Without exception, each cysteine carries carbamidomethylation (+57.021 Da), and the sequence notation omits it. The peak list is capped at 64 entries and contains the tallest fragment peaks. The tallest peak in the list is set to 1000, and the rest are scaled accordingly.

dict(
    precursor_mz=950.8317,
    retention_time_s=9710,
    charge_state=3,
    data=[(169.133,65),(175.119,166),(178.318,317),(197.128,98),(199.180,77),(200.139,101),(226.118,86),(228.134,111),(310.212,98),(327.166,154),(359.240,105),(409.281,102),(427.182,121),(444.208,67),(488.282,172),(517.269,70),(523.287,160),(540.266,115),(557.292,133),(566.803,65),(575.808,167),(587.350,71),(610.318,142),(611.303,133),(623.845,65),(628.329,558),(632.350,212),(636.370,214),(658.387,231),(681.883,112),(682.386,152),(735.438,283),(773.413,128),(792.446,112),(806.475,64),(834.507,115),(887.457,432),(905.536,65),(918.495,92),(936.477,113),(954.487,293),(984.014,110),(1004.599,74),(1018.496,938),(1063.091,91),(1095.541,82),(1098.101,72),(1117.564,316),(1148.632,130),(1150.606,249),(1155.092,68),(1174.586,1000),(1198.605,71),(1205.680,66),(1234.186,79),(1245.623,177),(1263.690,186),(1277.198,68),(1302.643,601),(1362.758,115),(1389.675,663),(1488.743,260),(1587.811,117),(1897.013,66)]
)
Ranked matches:
1. QVTDLAPQTPVLVVSGAGVMNDAVEALR 90%
Modifications: none
Bonds covered: 21 of 27
Precursor neutral mass: 2849.473 Da
Order not fixed by the main ion series: Q1-V2, T3-D4, P7-T9, P10-V11, A26-L27
Annotation: 1174.586: y11, 1018.496: y9, 1389.675: y14, 1302.643: y13, 628.329: b6, 887.457: y8, 1117.564: y10, 954.487: b9, 1488.743: y15, 1150.606: b11, 658.387: y6, 636.370: int PQTPVL, 1263.690: b12, 1245.623: y12, 488.282: y4, 175.119: y1, 523.287: int PQTPV, 327.166: int PQT, 610.318: b6-18, 557.292: b5, 611.303: b6-17, 773.413: y7, 427.182: b4-17, 1587.811: y16, 540.266: b5-17, 1362.758: b13, 936.477: b9-18, 228.134: b2, 359.240: y3, 409.281: int PVLV, 200.139: a2, 197.128: int PV, 310.212: int PVL, 226.118: int PQ, 587.350: y5, 444.208: b4, 1897.013: y19, 169.133: int PV-28

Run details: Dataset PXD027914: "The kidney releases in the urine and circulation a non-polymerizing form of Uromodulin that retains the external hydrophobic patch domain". Immunoprecipitation with anti-THP+EHP antibody; urea denaturation, TCEP reduction, chloroacetamide alkylation, PNGase F deglycosylation, trypsin/LysC or chymotrypsin digestion, C18 cleanup; Orbitrap Fusion Lumos (CID or EThcD) or Exploris 480 with FAIMS. Sample details: organism: Homo sapiens; method: Orbitrap Fusion Lumos, trypsin digest, EThcD. enzyme=trypsin. Fragmentation = HCD.